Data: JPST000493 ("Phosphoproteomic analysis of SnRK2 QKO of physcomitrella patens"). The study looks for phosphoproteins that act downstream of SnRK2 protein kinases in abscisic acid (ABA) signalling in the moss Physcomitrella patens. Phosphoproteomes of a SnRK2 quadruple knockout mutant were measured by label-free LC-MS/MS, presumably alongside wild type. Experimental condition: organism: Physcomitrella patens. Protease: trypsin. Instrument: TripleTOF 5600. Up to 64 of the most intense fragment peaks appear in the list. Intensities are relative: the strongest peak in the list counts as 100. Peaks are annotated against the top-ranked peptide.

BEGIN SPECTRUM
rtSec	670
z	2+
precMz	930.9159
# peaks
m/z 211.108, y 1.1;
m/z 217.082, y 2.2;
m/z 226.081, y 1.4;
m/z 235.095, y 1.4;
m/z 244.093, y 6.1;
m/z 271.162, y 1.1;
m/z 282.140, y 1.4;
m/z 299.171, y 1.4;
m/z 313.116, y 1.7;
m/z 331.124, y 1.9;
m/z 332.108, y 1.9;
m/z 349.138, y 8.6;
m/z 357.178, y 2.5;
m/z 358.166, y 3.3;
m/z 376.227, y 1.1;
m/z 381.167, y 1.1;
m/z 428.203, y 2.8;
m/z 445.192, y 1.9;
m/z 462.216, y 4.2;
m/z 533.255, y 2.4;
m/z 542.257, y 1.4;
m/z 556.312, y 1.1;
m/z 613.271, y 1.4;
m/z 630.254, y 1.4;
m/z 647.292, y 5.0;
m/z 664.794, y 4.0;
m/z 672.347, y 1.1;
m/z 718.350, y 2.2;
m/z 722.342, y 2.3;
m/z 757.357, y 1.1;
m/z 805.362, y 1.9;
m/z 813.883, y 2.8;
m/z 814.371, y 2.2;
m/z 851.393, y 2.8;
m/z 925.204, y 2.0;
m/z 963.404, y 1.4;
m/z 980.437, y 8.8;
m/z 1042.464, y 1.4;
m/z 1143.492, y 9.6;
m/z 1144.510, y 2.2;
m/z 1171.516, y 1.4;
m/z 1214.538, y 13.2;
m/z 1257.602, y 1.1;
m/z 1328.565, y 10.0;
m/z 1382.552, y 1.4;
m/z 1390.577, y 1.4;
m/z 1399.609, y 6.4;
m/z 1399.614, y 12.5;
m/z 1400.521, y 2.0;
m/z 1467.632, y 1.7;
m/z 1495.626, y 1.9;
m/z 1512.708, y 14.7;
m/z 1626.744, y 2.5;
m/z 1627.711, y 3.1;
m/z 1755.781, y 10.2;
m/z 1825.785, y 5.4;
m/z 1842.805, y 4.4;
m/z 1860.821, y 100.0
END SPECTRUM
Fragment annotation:
y2 +ES: 235.10
y3 +N: 349.14
y4 +L: 462.22
y5 +A: 533.26
y6 +N: 647.29
y7 +A: 718.35
y12: 1390.58
b3 +VEE: 358.17
b6 +INH: 722.34
b7 +E: 851.39
b8 +E: 980.44
b9 +Y: 1143.49
b10 +A: 1214.54
b11 +N: 1328.57
b11²⁺: 664.79
b12 +A: 1399.61
b13 +L: 1512.71
b14 +N: 1626.74
b14²⁺: 813.88
b15 +E: 1755.78
y2-H2O: 217.08
y3-H2O: 331.12
y3-NH3: 332.11
y4-NH3: 445.19
y11-NH3²⁺: 630.25
b2-H2O: 211.11
b8-NH3: 963.40
b14-NH3²⁺: 805.36
precursor: 1860.82
internal NE-H2O: 226.08
internal NE: 244.09
internal NAL: 299.17
internal EIN: 357.18
Candidates:
  VEEINHEEYANALNES, 99%
Elemental formula: C78H117N21O32 | Mass error: -0.1 ppm | Share of listed intensity explained: 83% | Cleavages seen: 12 of 15 | Cleavage: one end was not made by the enzyme